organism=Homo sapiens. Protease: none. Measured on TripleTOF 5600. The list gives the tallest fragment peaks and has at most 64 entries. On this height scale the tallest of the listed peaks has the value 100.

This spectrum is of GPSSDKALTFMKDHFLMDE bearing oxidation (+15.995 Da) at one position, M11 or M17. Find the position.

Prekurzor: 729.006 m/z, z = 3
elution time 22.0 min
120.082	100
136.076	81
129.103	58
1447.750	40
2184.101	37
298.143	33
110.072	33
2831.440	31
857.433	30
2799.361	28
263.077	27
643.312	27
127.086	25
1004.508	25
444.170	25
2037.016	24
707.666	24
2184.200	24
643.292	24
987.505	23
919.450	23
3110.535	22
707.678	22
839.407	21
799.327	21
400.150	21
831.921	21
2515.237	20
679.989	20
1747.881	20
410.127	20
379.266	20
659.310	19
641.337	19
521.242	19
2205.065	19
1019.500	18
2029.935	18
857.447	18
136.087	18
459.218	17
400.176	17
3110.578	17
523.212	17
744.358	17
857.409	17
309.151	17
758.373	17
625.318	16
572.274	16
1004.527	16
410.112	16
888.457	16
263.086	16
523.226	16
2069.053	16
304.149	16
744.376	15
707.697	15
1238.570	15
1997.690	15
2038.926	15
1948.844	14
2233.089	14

It is M17, and not M11, that fits y3 at 410.127, y4 at 523.212 and b15^2+ at 831.921. site: M17 | peptide: GPSSDKALTFMKDHFLM(ox)DE.

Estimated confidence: very high, 98%
Fragment annotation:
| m/z | ion |
|---|---|
| 110.072 | immonium H |
| 120.082 | immonium F |
| 127.086 | a2 |
| 263.086 | y2 |
| 410.127 | y3 |
| 444.170 | b5 |
| 459.218 | y4-CH4SO |
| 523.212 | y4 |
| 523.226 | internal FLM(ox)D |
| 572.274 | b6 |
| 625.318 | b7-H2O |
| 643.312 | b7 |
| 707.678 | precursor-CH4SO^3+ |
| 758.373 | b14^2+ |
| 831.921 | b15^2+ |
| 839.407 | b9-H2O |
| 857.433 | b9 |
| 888.457 | b16^2+ |
| 987.505 | b10-NH3 |
| 1004.508 | b10 |
| 1019.500 | b18^2+ |